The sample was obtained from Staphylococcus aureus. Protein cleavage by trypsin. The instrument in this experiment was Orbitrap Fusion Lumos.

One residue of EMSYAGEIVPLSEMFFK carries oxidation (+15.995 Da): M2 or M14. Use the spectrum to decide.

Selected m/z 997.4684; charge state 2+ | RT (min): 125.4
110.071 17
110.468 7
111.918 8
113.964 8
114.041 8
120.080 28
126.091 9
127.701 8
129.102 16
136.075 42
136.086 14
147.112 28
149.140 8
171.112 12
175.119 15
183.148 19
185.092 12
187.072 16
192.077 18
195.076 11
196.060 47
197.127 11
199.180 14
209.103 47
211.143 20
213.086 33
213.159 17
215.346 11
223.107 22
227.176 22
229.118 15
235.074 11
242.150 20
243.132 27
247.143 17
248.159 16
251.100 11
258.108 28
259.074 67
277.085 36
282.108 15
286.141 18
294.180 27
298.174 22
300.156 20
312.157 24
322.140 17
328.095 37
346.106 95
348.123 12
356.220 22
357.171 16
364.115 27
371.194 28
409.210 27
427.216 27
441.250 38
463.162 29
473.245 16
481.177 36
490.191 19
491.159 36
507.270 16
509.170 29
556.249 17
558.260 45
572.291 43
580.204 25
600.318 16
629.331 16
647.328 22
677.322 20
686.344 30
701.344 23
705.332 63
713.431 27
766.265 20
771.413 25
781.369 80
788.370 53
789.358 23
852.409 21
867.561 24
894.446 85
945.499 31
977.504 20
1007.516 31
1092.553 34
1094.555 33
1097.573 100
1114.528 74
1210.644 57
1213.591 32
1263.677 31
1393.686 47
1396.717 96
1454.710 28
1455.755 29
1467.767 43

A modification at M2 accounts for y9 at 1097.573, y10 at 1210.644 and y12 at 1396.717, whereas one at M14 does not. The site is M2, that is, EM[Oxidation]SYAGEIVPLSEMFFK.

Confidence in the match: secure
What each peak is: 120.080 is immonium F | 129.102 is y1-H2O | 136.075 is immonium Y | 147.112 is y1 | 213.086 is b2-CH4SO | 258.108 is int AGE | 259.074 is b2-H2O | 277.085 is b2 | 294.180 is y2 | 298.174 is int PLS | 300.156 is int GEI | 322.140 is int SYA | 346.106 is b3-H2O | 348.123 is int SEM | 364.115 is b3 | 371.194 is int AGEI | 427.216 is int PLSE | 441.250 is y3 | 509.170 is b4-H2O | 558.260 is int PLSEM | 572.291 is y4 | 580.204 is b5-H2O | 701.344 is y5 | 705.332 is int PLSEMF | 766.265 is b7-H2O | 788.370 is y6 | 1097.573 is y9 | 1210.644 is y10 | 1396.717 is y12 | 1467.767 is y13